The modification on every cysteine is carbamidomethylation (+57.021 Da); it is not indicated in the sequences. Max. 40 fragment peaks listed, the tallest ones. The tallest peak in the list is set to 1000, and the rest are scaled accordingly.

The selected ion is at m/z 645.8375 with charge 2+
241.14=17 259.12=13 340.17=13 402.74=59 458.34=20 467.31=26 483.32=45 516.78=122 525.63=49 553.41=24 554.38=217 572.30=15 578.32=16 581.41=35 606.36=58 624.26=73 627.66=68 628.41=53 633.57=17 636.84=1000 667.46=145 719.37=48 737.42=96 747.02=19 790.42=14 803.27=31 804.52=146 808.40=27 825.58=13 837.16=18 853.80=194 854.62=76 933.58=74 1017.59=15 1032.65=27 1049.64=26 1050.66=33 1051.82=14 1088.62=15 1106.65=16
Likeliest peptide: EEVEHIANLAR(+10)
How sure: high, 99%
Also possible: none
Backbone bonds with an ion: 8 of 10; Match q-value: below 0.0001; From protein: Aspartyl/glutamyl-tRNA(Asn/Gln) amidotransferase subunit C (gatC, A6QIC9); Protein positions: 7-17
Identified fragments:
483.32	y(4)
554.38	y(5)
667.46	y(6)
804.52	y(7)
402.74	y(7)(2+)
933.58	y(8)
467.31	y(8)(2+)
1032.65	y(9)
516.78	y(9)(2+)
581.41	y(10)(2+)
259.12	b(2)
624.26	b(5)
737.42	b(6)
808.40	b(7)
1106.65	b(10)
458.34	y(8)-18(2+)
241.14	b(2)-18
340.17	b(3)-18
606.36	b(5)-18
719.37	b(6)-18
790.42	b(7)-18
1088.62	b(10)-18
636.84	precursor-18(2+)

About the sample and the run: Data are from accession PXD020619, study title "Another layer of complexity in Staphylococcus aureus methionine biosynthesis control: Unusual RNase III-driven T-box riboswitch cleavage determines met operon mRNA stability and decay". The sample material stems from Staphylococcus aureus subsp. aureus str. Newman. Sample details: strain: Newman; material: cells; medium: chemically defined medium without methionine; treatment: methionine addition after methionine deprivation; dose: 10 mM methionine. Enzymatic digestion was performed using trypsin. Fragment masses are of low resolution, good to about 0.5 m/z.